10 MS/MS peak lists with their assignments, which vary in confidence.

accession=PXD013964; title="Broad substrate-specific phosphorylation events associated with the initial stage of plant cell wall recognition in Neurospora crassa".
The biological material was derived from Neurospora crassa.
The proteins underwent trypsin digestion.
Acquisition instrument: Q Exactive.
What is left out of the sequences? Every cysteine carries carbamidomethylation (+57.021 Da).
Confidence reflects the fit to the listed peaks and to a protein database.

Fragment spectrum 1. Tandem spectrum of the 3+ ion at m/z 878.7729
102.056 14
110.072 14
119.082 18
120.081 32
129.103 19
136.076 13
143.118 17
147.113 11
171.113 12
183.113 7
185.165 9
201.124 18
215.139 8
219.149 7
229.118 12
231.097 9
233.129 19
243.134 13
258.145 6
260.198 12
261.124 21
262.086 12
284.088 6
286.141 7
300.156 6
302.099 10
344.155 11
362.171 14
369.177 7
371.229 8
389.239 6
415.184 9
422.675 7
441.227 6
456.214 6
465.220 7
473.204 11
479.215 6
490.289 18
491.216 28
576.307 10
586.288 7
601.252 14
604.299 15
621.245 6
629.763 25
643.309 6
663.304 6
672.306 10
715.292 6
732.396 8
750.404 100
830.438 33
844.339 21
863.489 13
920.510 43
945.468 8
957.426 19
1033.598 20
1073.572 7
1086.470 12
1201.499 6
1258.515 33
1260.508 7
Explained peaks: imm E = 102.06 | imm H = 110.07 | imm F = 120.08 | y1-H2O = 129.10 | imm Y = 136.08 | internal GI-CO = 143.12 | y1 = 147.11 | internal GI = 171.11 | internal EV-CO = 201.12 | internal EL-CO = 215.14 | internal EV = 229.12 | internal TE = 231.10 | internal PY-CO = 233.13 | internal EL = 243.13 | y2 = 260.20 | internal PY = 261.12 | internal EDG-H2O = 284.09 | internal DGI = 286.14 | internal GIE = 300.16 | internal EDG = 302.10 | internal PYT = 362.17 | y3-H2O = 371.23 | y3 = 389.24 | internal LEDG = 415.18 | b7++ = 422.68 | b4 = 441.23 | b8++ = 479.22 | y4 = 490.29 | internal PYTE = 491.22 | b5 = 601.25 | internal PYTEL = 604.30 | b11-NH3++ = 621.25 | b11++ = 629.76 | b6 = 715.29 | y6-H2O = 732.40 | y6 = 750.40 | b7 = 844.34 | y7 = 863.49 | y8 = 920.51 | b8 = 957.43 | y9 = 1033.60 | b9 = 1086.47 | b10 = 1201.50 | b11 = 1258.52
Suggested sequence: FGVHCNELEDGIEVIGIPYTELK with an M+2 precursor
Chance of being right: 0.99
Next best: none close
Bond coverage: 16 of 22 | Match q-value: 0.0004 | Protein match: Pentafunctional AROM polypeptide (aro-1, Q8X071)

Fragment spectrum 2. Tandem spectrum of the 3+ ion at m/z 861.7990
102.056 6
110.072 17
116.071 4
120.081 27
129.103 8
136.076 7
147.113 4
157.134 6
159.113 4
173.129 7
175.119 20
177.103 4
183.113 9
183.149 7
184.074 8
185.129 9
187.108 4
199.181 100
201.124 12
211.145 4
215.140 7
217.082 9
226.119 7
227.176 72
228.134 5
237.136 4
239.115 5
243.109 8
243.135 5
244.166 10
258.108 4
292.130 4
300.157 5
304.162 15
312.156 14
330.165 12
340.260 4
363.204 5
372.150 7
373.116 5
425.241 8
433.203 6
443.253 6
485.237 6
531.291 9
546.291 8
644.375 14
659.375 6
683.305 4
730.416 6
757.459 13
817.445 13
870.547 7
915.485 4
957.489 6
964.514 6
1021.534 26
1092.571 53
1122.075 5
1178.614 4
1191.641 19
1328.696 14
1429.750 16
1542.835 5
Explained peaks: imm E = 102.06 | imm H = 110.07 | imm F = 120.08 | internal AL-CO = 157.13 | internal LS-CO = 173.13 | y1 = 175.12 | internal LS-H2O = 183.11 | internal AL = 185.13 | a2 = 199.18 | internal LS = 201.12 | internal IT = 215.14 | internal SE = 217.08 | b2 = 227.18 | internal LN = 228.13 | internal HV = 237.14 | internal TH = 239.12 | internal NQ = 243.11 | internal EL = 243.14 | internal QE = 258.11 | internal GFS = 292.13 | y2 = 304.16 | internal LSE-H2O = 312.16 | internal LSE = 330.17 | b3 = 340.26 | internal NQE = 372.15 | y3 = 433.20 | internal LLSE = 443.25 | internal ELNQ = 485.24 | y4 = 546.29 | y5 = 659.38 | y6 = 730.42 | y7 = 817.45 | y17++ = 957.49 | y8 = 964.51 | y9 = 1021.53 | y10 = 1092.57 | y20++ = 1122.08 | y21++ = 1178.61 | y11 = 1191.64 | y12 = 1328.70 | y13 = 1429.75 | y14 = 1542.84
Suggested sequence: LLLSELNQEITHVAGFSALLEER with an M+1 precursor
Chance of being right: 0.99
Next best: none close
Bond coverage: 17 of 22 | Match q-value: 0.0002 | Protein match: NAD-binding Rossmann fold oxidoreductase (NCU09794, Q7S5Z9)

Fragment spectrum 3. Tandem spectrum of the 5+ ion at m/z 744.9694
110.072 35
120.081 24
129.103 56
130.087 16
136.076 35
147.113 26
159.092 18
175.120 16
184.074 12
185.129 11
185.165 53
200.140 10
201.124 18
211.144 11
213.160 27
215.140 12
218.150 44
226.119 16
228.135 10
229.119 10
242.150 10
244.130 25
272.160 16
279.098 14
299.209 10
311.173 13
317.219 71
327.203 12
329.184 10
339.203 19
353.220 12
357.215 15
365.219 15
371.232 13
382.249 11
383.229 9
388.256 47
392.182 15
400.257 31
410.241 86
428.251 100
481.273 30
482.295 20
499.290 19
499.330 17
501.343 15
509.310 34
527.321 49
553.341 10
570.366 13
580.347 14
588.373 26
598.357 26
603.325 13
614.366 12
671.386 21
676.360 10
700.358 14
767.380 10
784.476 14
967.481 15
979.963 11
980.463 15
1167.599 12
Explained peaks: imm H = 110.07 | imm F = 120.08 | y1-H2O = 129.10 | y1-NH3 = 130.09 | imm Y = 136.08 | y1 = 147.11 | imm W = 159.09 | a2 = 185.17 | y2-H2O = 200.14 | y2-NH3 = 201.12 | b2 = 213.16 | y2 = 218.15 | internal GGL = 228.14 | internal IDK = 357.22 | y3 = 365.22 | internal IYD = 392.18 | internal KQEI = 499.29 | b6 = 700.36 | b13++ = 767.38 | y19++ = 979.96 | y19++ isotope = 980.46
Suggested sequence: VIDKEDGKQEIYDLIAVDDHWGGLGGGHYTAFAK with an M+3 precursor
Chance of being right: 0.60
Next best: none close

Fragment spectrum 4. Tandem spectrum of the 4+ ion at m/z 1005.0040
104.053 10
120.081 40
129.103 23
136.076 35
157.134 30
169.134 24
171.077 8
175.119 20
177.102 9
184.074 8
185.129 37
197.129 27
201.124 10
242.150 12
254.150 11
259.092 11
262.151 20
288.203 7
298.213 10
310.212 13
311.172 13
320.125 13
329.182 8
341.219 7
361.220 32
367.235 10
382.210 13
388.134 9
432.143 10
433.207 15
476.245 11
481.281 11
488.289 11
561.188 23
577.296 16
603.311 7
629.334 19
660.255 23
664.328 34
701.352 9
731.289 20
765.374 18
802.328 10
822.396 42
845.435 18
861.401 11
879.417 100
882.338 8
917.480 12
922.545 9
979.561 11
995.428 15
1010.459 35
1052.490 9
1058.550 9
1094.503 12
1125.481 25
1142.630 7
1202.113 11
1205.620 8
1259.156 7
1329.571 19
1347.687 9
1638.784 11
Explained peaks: imm M = 104.05 | imm F = 120.08 | imm Y = 136.08 | a2 = 157.13 | internal PV-CO = 169.13 | y1 = 175.12 | b2 = 185.13 | internal PV = 197.13 | internal LS = 201.12 | y2 = 262.15 | b3 = 298.21 | internal IPV = 310.21 | internal GFD = 320.13 | y3 = 361.22 | b4-H2O = 367.24 | internal PAGGV = 382.21 | internal IGFD = 433.21 | y4 = 476.25 | internal PAGGVV = 481.28 | y5 = 577.30 | internal PVIGFD = 629.33 | y6 = 664.33 | y7 = 765.37 | y8 = 822.40 | y9-H2O = 861.40 | y9 = 879.42 | b11 = 922.55 | b12 = 979.56 | y10 = 1010.46 | y11 = 1125.48 | b13 = 1142.63 | y13 = 1329.57 | y16 = 1638.78
Suggested sequence: AILSGPAGGVVGYAITSYDENTKIPVIGFDMGGTSTDVSR with an M+1 precursor
Chance of being right: 0.75
Next best: AILSGPAGGVVGYAITSYDEN[Deamidated]TKIPVIGFDMGGTSTDVSR (confidence 0.15)
Either deamidation, or the instrument picked a heavier isotope.
Protein match: 5-oxoprolinase (NCU04569, V5INS7)

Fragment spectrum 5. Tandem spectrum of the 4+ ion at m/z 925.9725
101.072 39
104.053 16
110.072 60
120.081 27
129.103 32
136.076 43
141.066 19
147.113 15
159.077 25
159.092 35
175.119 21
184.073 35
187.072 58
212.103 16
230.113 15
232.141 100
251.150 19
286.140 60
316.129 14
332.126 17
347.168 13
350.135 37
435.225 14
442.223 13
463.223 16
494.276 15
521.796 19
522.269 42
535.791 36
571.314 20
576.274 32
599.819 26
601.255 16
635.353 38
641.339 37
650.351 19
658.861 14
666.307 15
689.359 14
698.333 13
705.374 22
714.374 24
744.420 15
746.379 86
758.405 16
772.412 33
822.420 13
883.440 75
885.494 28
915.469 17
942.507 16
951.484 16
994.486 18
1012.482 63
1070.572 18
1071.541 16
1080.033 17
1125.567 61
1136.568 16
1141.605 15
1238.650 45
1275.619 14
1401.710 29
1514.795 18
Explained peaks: imm Q = 101.07 | imm H = 110.07 | imm Y = 136.08 | a2 = 159.08 | imm W = 159.09 | y1 = 175.12 | b2 = 187.07 | internal TQ-H2O = 212.10 | internal TQ = 230.11 | y2 = 232.14 | internal HI = 251.15 | b3 = 286.14 | internal WE = 316.13 | y3 = 347.17 | y8++ = 442.22 | a5 = 494.28 | b5 = 522.27 | b10++ = 535.79 | b11++ = 571.31 | y5 = 576.27 | b12++ = 599.82 | b6 = 635.35 | b13-H2O++ = 641.34 | b13++ = 650.35 | y6 = 689.36 | b14-H2O++ = 705.37 | b14++ = 714.37 | a7 = 744.42 | y7 = 746.38 | b7 = 772.41 | y14++ = 822.42 | y8 = 883.44 | b8 = 885.49 | y15++ = 915.47 | b9 = 942.51 | y9 = 1012.48 | b10 = 1070.57 | y19++ = 1080.03 | y10 = 1125.57 | y20++ = 1136.57 | b11 = 1141.61 | y11 = 1238.65 | y12 = 1401.71 | y13 = 1514.80
Suggested sequence: GEVVHIHLGQAGTQLGNSAWELYLLEHGLTQDGR with an M+2 precursor
Chance of being right: 0.98
Next best: none close
Bond coverage: 27 of 33 | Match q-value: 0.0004 | Protein match: Tubulin alpha-A chain (tba-1, P38668)

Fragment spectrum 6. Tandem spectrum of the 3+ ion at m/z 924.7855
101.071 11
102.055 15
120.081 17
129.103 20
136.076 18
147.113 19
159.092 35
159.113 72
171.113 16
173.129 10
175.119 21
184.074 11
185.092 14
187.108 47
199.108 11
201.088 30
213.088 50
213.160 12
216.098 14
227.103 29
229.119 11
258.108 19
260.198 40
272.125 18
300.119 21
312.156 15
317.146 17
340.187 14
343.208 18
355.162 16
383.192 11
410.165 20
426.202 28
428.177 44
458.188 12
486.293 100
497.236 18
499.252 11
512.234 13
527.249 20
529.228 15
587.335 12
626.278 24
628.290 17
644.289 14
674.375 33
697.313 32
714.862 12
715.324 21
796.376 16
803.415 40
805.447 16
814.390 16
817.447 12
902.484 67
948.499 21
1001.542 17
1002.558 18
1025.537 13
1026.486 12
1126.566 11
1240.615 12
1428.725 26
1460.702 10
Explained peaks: imm Q = 101.07 | imm E = 102.06 | y1-H2O = 129.10 | y1 = 147.11 | a2 = 159.11 | internal VA = 171.11 | internal PD-CO = 185.09 | b2 = 187.11 | internal TP = 199.11 | internal AE = 201.09 | internal PD = 213.09 | internal SQ = 216.10 | internal EP = 227.10 | internal VE = 229.12 | internal ADA = 258.11 | y2 = 260.20 | internal AAE = 272.13 | internal PDS = 300.12 | internal PEL = 340.19 | b4-H2O = 355.16 | b5-H2O = 426.20 | internal PDSQ = 428.18 | y4 = 486.29 | b6-H2O = 497.24 | internal PDSQV = 527.25 | y5 = 587.34 | b7-H2O = 626.28 | b7 = 644.29 | y6 = 674.38 | b8-H2O = 697.31 | y13++ = 714.86 | b8 = 715.32 | b9-H2O = 796.38 | y7 = 803.42 | b9 = 814.39 | y8 = 902.48 | y9 = 1001.54 | b11-H2O = 1026.49 | y13 = 1428.73
Suggested sequence: SVADAAEAVETVAEPDSQVVESTPELK with an M+1 precursor
Chance of being right: 0.99
Next best: none close
Bond coverage: 13 of 26 | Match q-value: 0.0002 | Protein match: Uncharacterized protein (NCU01283, V5IMD1)

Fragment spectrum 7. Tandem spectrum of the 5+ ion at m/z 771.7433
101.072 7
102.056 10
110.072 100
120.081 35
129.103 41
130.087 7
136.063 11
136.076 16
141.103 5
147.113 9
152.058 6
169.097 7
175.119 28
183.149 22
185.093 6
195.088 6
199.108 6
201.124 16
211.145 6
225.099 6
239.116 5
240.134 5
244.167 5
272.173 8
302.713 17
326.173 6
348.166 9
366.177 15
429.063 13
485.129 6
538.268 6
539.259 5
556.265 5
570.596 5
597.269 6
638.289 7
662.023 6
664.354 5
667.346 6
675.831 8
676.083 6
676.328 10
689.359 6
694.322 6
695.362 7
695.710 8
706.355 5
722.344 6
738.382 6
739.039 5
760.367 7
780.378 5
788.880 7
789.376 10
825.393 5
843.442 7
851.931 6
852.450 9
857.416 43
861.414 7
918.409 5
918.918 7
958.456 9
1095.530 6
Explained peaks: imm E = 102.06 | imm H = 110.07 | imm Y = 136.08 | y1 = 175.12 | internal PI-CO = 183.15 | internal SP = 185.09 | internal HG = 195.09 | internal TP = 199.11 | a2 = 201.12 | internal PI = 211.15 | internal HT = 239.12 | internal PID = 326.17 | b3-H2O = 348.17 | b3 = 366.18 | y9-H2O++ = 539.26 | b6 = 597.27 | b12++ = 638.29 | b7 = 694.32 | y6 = 760.37 | y14-NH3++ = 780.38 | y14++ = 788.88 | b8-H2O = 789.38 | y7 = 857.42 | y17++ = 918.41 | y17++ isotope = 918.92 | y8 = 958.46 | y9 = 1095.53
Suggested sequence: DIHGSSPIDHTDVEHS[Phospho]PIDSGPPSAEHTPTTYGYR with an M+2 precursor
Chance of being right: 0.80
Next best: DIHGSSPIDHTDVEHSPIDS[Phospho]GPPSAEHTPTTYGYR with an M+2 precursor (confidence 0.05)
The fragments leave the site open.
Protein match: Mapkkk cascade protein kinase regulator ste50 (ty-1, Q7RXY9)

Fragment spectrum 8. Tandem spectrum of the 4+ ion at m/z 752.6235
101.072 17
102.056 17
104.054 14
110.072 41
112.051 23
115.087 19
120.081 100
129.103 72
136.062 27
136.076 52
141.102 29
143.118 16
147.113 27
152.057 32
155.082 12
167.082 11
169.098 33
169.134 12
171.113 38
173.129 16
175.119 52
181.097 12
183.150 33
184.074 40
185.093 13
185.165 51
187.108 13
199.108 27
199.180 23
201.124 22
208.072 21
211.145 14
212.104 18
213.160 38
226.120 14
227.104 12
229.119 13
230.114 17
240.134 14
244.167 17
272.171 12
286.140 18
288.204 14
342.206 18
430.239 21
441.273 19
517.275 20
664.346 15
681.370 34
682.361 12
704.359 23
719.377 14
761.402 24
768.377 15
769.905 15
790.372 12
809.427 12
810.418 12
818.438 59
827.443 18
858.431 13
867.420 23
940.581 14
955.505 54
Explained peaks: imm F = 120.08 | y1 = 175.12 | a2 = 185.17 | b2 = 213.16 | internal DVA = 286.14 | internal LLD = 342.21 | y4 = 430.24 | b4 = 441.27 | y5 = 517.28 | y6 = 664.35 | y14-H3PO4++ = 719.38 | y7 = 761.40 | y14++ = 768.38 | y15-H3PO4++ = 769.91 | y16-H3PO4++ = 818.44 | y16++ = 867.42 | y9 = 955.51
Suggested sequence: VLLDVASSLGDSDPTSGLRS[Phospho]PPPFSPTGR with an M+2 precursor
Chance of being right: 0.60
Next best: VLLDVASSLGDSDPTS[Phospho]GLRSPPPFSPTGR with an M+2 precursor (confidence 0.30)
The fragments leave the site open.
Protein match: GARP complex component (NCU01172, Q1K861)

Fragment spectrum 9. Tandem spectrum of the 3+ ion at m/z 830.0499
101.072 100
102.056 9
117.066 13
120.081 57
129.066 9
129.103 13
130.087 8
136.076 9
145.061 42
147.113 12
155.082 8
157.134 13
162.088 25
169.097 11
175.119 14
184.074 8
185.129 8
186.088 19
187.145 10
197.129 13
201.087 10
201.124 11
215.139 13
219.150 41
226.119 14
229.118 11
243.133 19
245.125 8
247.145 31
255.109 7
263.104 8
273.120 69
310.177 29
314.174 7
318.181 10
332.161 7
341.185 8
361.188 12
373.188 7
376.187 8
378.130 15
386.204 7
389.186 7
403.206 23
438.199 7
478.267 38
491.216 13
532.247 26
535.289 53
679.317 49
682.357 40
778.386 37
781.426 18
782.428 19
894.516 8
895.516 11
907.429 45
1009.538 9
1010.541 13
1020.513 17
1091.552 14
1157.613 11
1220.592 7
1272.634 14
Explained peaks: imm E = 102.06 | imm F = 120.08 | y1 = 175.12 | a2 = 219.15 | b2 = 247.15 | internal LEA = 314.17 | b3 = 318.18 | internal EVF = 376.19 | y3 = 403.21 | y4 = 532.25 | y5 = 679.32 | y6 = 778.39 | y7 = 907.43 | y8 = 1020.51 | y9 = 1091.55 | y10 = 1220.59
Suggested sequence: FVAEGSNMGCTLEAIEVFENNR with an M+1 precursor
Chance of being right: 0.95
Next best: none close
Bond coverage: 11 of 21 | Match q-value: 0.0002 | Protein match: NADP-specific glutamate dehydrogenase (gdh, P00369)

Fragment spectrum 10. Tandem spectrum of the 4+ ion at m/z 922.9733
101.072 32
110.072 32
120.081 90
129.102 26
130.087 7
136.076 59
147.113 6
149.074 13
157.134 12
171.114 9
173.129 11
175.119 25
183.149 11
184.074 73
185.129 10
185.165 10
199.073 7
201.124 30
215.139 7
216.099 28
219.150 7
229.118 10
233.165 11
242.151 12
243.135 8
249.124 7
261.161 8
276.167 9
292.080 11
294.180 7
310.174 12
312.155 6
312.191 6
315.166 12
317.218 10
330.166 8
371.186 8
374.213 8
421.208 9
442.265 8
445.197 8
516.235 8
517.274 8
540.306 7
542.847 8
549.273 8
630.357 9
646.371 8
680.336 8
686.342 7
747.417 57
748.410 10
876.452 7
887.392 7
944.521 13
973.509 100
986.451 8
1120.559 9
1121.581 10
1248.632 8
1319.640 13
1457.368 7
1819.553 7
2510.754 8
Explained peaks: imm Q = 101.07 | imm F = 120.08 | imm Y = 136.08 | internal LA-CO = 157.13 | internal LS-CO = 173.13 | y1 = 175.12 | internal LA = 185.13 | internal LS = 201.12 | internal LE-CO = 215.14 | internal SQ = 216.10 | internal DL = 229.12 | a2 = 233.17 | internal QL = 242.15 | internal LE = 243.14 | b2 = 261.16 | y2 = 276.17 | internal ETV-H2O = 312.16 | internal SQV = 315.17 | internal ETV = 330.17 | y6++ = 374.21 | b4 = 517.27 | b5 = 630.36 | y6 = 747.42 | y7 = 876.45 | b8 = 944.52 | y8 = 973.51 | y9 = 1120.56 | y10 = 1248.63 | b11-H2O = 1319.64
Suggested sequence: LFQQLSQVYETVDLEFVESLAQFPEPFQVTR with an M+1 precursor
Chance of being right: 0.90
Next best: none close
Bond coverage: 11 of 30 | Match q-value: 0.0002 | Protein match: Eukaryotic translation initiation factor 3 subunit A (eif3a, Q7RWT1)